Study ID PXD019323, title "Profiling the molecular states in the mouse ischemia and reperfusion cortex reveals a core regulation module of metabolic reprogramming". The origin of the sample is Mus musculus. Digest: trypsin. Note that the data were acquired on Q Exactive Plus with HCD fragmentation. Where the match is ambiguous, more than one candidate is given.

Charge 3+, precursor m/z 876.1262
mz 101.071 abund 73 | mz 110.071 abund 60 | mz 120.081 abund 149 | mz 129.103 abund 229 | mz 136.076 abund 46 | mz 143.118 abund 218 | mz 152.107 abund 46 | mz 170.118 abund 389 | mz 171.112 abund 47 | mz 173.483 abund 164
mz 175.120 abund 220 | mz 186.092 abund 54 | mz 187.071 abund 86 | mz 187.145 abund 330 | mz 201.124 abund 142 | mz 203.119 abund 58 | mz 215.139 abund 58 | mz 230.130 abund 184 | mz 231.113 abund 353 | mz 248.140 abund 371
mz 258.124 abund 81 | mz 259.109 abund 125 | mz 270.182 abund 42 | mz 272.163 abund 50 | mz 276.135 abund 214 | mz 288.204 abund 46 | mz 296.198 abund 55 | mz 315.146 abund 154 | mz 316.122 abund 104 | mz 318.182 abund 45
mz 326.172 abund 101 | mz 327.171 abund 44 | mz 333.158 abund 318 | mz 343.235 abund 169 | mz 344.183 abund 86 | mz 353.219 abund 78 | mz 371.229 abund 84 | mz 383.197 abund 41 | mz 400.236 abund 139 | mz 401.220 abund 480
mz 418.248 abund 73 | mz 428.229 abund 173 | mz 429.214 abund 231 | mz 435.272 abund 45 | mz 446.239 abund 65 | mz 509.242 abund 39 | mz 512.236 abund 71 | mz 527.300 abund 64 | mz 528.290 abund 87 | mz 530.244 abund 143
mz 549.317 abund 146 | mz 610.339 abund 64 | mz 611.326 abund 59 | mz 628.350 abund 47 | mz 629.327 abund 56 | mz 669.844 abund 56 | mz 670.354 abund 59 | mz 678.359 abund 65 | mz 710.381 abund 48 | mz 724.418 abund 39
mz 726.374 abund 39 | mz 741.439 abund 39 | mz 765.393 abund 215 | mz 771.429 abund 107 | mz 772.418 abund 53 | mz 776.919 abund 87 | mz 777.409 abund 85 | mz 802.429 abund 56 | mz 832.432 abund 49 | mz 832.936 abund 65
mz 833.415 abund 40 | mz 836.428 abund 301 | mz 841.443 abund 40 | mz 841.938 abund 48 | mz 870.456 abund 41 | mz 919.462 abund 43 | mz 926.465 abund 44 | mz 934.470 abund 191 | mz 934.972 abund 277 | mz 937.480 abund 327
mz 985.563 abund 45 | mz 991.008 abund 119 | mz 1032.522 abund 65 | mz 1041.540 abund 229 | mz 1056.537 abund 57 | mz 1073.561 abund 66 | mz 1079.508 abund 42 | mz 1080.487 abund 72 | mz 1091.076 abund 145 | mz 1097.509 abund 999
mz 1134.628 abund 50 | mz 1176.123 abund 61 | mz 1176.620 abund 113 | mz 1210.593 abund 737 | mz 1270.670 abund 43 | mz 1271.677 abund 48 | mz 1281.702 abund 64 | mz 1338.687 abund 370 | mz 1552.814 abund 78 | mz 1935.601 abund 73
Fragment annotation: 1097.509 is y9; 1210.593 is y10; 248.140 is a2; 1338.687 is y11; 187.145 is internal TI-CO; 937.480 is y8; 333.158 is b3; 836.428 is y7; 934.972 is y15(2+)+i; 429.214 is b4-NH3; 1041.540 is y17(2+); 175.120 is y1; 143.118 is internal GI-CO; 765.393 is y6; 276.135 is b2; 934.470 is y15(2+); 428.229 is b4-H2O; 343.235 is internal K(+86.04)K; 315.146 is b3-H2O; 120.081 is immonium F; 549.317 is y4; 1091.076 is y18(2+); 530.244 is internal GEEK(+86.04); 201.124 is internal VT; 259.109 is b2-NH3; 991.008 is y16(2+); 1176.620 is y20(2+)+i; 326.172 is internal EK(+86.04)-H2O; 776.919 is y12(2+); 528.290 is b5-NH3; 344.183 is internal EK(+86.04); 187.071 is internal GE; 371.229 is internal GIVT; 258.124 is b2-H2O; 1552.814 is y12; 418.248 is y3-NH3; 101.071 is a1; 1080.487 is y9-NH3; 678.359 is y5; 446.239 is b4; 832.936 is y13-H2O(2+)+i; 1032.522 is y17-H2O(2+); 527.300 is b5-H2O; 1176.123 is y20(2+); 215.139 is internal TI; 1056.537 is b10-H2O; 629.327 is b6-NH3; 669.844 is y11(2+); 272.163 is internal TIG; 832.432 is y13-H2O(2+); 841.938 is y13(2+)+i; 1271.677 is b11-H2O+i; 171.112 is internal GI; 628.350 is b6-H2O; 288.204 is y2; 318.182 is internal FGI; 435.272 is y3; 1270.670 is b11-H2O; 919.462 is y8-H2O; 270.182 is internal GIV; 1079.508 is y9-H2O; 870.456 is prec-NH3(3+); 383.197 is y6(2+); 841.443 is y13(2+); 741.439 is b7-H2O
Putative peptide: QFGIVTIGEEK(+86.04)KIC(+57.02)TASENFLR
ID confidence: 0.90
Chemical formula: C116H188N30O37S
Calculated mass: 2625.3472 Da
Error: +3.6 ppm
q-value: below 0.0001
Observed mass: 2625.357 Da